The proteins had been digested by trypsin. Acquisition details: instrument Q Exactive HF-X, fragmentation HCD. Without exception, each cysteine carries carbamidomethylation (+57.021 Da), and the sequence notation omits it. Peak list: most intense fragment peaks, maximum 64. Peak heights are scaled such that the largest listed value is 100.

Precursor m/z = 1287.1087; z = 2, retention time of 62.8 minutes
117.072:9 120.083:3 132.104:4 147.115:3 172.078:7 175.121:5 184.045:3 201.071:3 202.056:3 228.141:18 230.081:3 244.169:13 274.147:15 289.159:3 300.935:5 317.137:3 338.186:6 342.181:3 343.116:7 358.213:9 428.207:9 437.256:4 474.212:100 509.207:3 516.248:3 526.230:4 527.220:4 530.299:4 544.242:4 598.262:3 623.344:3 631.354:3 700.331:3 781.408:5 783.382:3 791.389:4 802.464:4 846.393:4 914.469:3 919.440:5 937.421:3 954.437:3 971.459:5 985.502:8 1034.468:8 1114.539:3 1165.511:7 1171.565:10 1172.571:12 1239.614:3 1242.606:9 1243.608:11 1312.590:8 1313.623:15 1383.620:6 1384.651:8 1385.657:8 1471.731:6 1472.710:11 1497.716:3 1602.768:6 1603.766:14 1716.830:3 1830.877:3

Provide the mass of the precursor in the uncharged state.
2572.203 Da, from (m/z − 1.00728) × 2.

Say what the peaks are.
175.12 (y1); 338.19 (y2); 437.26 (y3); 623.34 (y4); 781.41 (y6); 985.50 (y8); 1114.54 (y9); 1171.57 (y10); 1242.61 (y11); 1471.73 (y14); 1602.77 (y15); 1172.57 (y23++); 230.08 (b2); 544.24 (b6); 971.46 (b10); 526.23 (b6-H2O); 527.22 (b6-NH3); 598.26 (b7-NH3); 954.44 (b10-NH3); 516.25 (a6); 120.08 (F immonium); 1243.61 (y11 isotope)

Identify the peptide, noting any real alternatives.
1. NDGTGVAENIMSAAAGEGFGTWVYR [0.99]